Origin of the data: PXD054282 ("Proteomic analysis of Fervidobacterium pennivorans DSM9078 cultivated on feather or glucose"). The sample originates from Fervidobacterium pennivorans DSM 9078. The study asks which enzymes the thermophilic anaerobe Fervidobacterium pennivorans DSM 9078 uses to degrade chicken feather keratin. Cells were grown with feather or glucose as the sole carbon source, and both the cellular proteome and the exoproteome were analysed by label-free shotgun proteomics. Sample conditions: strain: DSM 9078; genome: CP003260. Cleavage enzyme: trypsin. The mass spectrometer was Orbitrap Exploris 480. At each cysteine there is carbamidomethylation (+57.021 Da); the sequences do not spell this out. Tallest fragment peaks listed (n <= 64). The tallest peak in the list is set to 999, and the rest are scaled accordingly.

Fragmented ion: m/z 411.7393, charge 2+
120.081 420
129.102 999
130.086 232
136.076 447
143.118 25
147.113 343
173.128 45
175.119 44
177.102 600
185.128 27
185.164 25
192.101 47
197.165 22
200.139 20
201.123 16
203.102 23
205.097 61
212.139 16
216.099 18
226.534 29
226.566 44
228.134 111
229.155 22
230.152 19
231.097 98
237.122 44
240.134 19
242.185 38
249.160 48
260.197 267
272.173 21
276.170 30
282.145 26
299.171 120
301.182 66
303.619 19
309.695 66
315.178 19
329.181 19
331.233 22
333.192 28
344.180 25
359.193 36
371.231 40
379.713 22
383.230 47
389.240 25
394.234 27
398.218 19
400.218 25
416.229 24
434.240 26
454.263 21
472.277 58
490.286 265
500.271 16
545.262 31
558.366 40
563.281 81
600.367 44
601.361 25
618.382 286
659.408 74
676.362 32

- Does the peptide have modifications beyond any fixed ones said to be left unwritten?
  Nope.

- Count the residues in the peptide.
  Residues: 7.

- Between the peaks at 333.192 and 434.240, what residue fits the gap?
  They sit 101.048 apart, and that matches threonine (T) (residue mass 101.048).

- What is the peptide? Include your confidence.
  GFKTELK [99%]

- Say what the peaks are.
  120.081 = imm F, 129.102 = y1-H2O, 130.086 = y1-NH3, 147.113 = y1, 177.102 = a2, 203.102 = int(TE-CO), 205.097 = b2, 212.139 = int(KT-H2O), 230.152 = int(KT), 231.097 = int(TE), 242.185 = y2-H2O, 260.197 = y2, 276.170 = int(FK), 282.145 = b5 2+, 301.182 = y5-NH3 2+, 309.695 = y5 2+, 315.178 = b3-H2O, 333.192 = b3, 344.180 = int(TEL), 359.193 = int(KTE), 371.231 = y3-H2O, 383.230 = y6 2+, 389.240 = y3, 416.229 = b4-H2O, 434.240 = b4, 472.277 = y4-H2O, 490.286 = y4, 563.281 = b5, 600.367 = y5-H2O, 601.361 = y5-NH3, 618.382 = y5, 676.362 = b6